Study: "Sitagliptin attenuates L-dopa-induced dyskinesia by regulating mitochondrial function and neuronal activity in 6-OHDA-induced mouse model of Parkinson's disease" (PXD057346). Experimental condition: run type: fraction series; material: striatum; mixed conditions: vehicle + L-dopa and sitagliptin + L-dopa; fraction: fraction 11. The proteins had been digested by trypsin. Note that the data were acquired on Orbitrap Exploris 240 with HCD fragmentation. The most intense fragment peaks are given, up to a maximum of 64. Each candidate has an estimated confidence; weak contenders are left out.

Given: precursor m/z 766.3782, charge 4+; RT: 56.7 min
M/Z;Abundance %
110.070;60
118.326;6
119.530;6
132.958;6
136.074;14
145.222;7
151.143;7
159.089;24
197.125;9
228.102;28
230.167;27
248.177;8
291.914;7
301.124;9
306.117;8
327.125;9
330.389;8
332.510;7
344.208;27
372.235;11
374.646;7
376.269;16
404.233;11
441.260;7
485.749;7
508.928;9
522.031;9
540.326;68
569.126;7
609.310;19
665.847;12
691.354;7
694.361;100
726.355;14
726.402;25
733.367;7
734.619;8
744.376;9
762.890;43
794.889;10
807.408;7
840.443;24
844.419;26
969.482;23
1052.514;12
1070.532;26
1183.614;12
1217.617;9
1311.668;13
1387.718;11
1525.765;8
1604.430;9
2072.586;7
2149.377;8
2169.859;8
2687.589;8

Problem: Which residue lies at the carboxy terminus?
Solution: The residue is lysine (K).

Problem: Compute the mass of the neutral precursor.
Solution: 3061.484 Da, i.e. (m/z − 1.00728) × 4.

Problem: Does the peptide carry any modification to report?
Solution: Yes, namely a TMT 6/10/11-plex tag on the N-terminus, oxidation on M18 and a TMT 6/10/11-plex tag on K21.

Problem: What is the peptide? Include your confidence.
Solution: [TMT6plex]-NPVWNETLQYHGITEEDM[Oxidation]QRK[TMT6plex]
Match confidence: 99%

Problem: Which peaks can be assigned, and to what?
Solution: 376.269 = y1, 404.233 = y4^2, 726.355 = y10^2, 794.889 = y11^2, 344.208 = b1, 441.260 = b2, 540.326 = b3, 726.402 = b4, 840.443 = b5, 969.482 = b6, 1070.532 = b7, 1183.614 = b8, 1311.668 = b9, 372.235 = y4-CH4SO^2, 1217.617 = y8-CH4SO, 1387.718 = y10-CH4SO, 694.361 = y10-CH4SO^2, 762.890 = y11-CH4SO^2, 1052.514 = b7-H2O, 197.125 = int(PV), 301.124 = int(WN), 110.070 = Imm-H, 136.074 = Imm-Y, 159.089 = Imm-W, 230.167 = whole tag

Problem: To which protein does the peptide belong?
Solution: Rabphilin-3A (Rph3a, P47708), residues 443 to 463.

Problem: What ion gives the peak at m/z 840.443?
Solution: Assignment for m/z 840.443: b5, i.e. the first 5 residues (NPVWN), charge 1+.